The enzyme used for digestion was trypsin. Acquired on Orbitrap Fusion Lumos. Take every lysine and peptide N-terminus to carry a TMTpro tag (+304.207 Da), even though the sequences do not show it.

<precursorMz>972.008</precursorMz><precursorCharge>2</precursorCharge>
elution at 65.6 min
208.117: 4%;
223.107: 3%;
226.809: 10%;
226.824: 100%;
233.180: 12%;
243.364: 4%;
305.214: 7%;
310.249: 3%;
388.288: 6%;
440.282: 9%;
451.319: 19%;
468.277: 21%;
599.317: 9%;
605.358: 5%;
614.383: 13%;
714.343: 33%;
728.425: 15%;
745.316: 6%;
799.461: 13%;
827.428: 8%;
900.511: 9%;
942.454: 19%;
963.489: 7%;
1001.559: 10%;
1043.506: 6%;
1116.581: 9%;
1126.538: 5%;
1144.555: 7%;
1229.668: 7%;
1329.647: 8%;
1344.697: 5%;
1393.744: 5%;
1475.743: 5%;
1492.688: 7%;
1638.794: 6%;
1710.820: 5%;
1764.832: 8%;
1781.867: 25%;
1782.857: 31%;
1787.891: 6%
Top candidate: YMDIDTTANYK
Posterior probability: 99%
Explained intensity: 50% | Bonds covered: 10 of 10 | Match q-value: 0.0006 | Measured neutral mass: 1942.001 Da
What each peak is: 451.319 = y1, 614.383 = y2, 728.425 = y3, 799.461 = y4, 900.511 = y5, 1001.559 = y6, 1116.581 = y7, 1229.668 = y8, 1344.697 = y9, 1475.743 = y10, 468.277 = b1, 599.317 = b2, 714.343 = b3, 827.428 = b4, 942.454 = b5, 1043.506 = b6, 1144.555 = b7, 1492.688 = b10, 1126.538 = b7-H2O, 440.282 = a1, 963.489 = precursor-NH3²⁺, 305.214 = whole tag